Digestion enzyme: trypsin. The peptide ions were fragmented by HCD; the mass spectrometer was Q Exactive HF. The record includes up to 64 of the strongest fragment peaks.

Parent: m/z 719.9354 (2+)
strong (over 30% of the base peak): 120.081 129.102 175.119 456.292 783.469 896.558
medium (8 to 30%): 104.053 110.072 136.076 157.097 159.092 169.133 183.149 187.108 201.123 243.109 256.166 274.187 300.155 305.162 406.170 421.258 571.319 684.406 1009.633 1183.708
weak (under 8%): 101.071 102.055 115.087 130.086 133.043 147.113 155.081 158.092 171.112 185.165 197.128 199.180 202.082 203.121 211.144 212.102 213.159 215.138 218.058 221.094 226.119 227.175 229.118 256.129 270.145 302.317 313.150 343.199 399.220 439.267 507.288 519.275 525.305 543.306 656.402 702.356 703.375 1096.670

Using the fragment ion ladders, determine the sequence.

A neutral mass of 1437.856 Da follows from the precursor at m/z 719.9354 with charge 2+.

With water plus a proton (19.018) as the starting point, the y ladder from the C-terminus reads:
y1 175.119: +156.101 = R
y? 456.292: +281.173 = an unassigned stretch
y? 571.319: +115.027 = D
y? 684.406: +113.087 = L/I
y? 783.469: +99.063 = V
y? 896.558: +113.089 = L/I
y? 1009.633: +113.075 = L/I
y? 1096.670: +87.037 = S
y? 1183.708: +87.038 = S
Last y ion to MH+: 255.16 = possibly R + V (order not shown)

In the b series, reading runs from the N-terminus and begins at a proton (1.007):
b? 157.097: +156.090 = possibly R, or G + V (order not shown)
b? 256.166: +99.069 = V
b? 343.199: +87.033 = S
b? 543.306: +200.107 = possibly L/I + S, or T + V (order not shown)
b? 656.402: +113.096 = L/I

Reading, N- to C-terminus: [156.090 Da]VSSLLVLD[281.173 Da]R (unresolved stretches are given as masses). Mass does not tell L from I, so L stands for either.

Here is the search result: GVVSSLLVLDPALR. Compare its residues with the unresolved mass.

Gap 156.090 -> GV (156.090)
Gap 281.173 -> PAL (281.174)
Total: 1437.856 Da calculated, 1437.856 Da from the precursor.

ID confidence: secure
Explained peaks:
- 456.292: y4
- 175.119: y1
- 783.469: y7
- 896.558: y8
- 129.102: a2
- 684.406: y6
- 571.319: y5
- 157.097: b2
- 1009.633: y9
- 1183.708: y11
- 256.166: b3
- 187.108: internal VS
- 201.123: internal SL
- 227.175: internal LL
- 1096.670: y10
- 199.180: internal LL-CO
- 543.306: b6
- 213.159: internal LV
- 185.165: internal LV-CO
- 656.402: b7
- 229.118: internal LD
- 343.199: b4
- 158.092: y1-NH3
- 525.305: b6-H2O
- 439.267: y4-NH3